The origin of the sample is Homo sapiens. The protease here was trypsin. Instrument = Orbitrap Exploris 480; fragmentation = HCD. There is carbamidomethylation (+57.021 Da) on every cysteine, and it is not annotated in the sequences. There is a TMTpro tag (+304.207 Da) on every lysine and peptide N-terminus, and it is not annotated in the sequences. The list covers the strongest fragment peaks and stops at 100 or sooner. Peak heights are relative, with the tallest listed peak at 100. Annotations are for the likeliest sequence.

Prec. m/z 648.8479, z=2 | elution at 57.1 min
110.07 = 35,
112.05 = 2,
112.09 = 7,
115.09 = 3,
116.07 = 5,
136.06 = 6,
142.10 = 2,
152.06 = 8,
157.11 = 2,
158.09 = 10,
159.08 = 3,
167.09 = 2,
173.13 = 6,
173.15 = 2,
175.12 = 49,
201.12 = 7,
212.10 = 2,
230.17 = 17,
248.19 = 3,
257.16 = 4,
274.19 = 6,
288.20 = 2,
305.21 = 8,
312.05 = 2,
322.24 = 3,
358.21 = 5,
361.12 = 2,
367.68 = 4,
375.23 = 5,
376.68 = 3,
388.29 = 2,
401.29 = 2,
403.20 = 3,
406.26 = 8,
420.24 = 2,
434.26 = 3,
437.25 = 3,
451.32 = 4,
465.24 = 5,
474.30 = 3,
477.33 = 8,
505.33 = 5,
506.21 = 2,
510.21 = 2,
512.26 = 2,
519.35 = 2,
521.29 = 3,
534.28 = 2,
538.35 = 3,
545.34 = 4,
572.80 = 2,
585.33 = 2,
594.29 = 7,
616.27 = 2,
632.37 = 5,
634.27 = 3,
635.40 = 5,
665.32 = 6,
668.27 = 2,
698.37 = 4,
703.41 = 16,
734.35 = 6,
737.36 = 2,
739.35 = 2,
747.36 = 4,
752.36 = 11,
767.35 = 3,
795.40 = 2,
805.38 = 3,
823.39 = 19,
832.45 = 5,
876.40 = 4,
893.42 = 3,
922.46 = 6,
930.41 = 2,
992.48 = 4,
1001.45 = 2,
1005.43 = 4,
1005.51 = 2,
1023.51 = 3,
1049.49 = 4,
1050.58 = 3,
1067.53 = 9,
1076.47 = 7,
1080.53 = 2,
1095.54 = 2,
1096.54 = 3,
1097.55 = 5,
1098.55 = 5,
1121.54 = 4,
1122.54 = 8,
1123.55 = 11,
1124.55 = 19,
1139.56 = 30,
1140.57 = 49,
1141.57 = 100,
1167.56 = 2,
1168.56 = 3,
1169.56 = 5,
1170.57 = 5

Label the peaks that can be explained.
y1 at 175.12, y2 at 274.19, y3 at 375.23, y4 at 474.30, y5 at 545.34, y6 at 632.37, y7 at 703.41, y8 at 832.45, b1 at 465.24, b2 at 594.29, b3 at 665.32, b4 at 752.36, b5 at 823.39, b6 at 922.46, b7 at 1023.51, y1-H2O at 157.11, y1-NH3 at 158.09, y2-NH3 at 257.16, y3-NH3 at 358.21, b4-H2O at 734.35, b5-H2O at 805.38, b7-H2O at 1005.51, a1 at 437.25, a5 at 795.40, immonium R-NH3 at 112.09, cleaved tag at 305.21

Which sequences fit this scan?
CEASAVTVR (99%)

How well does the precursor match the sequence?
Calculated m/z 648.8487 implies an error of -1.2 ppm.

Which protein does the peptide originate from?
Pleckstrin homology domain-containing family M member 2 (PLEKHM2, Q8IWE5), residues 735 to 743.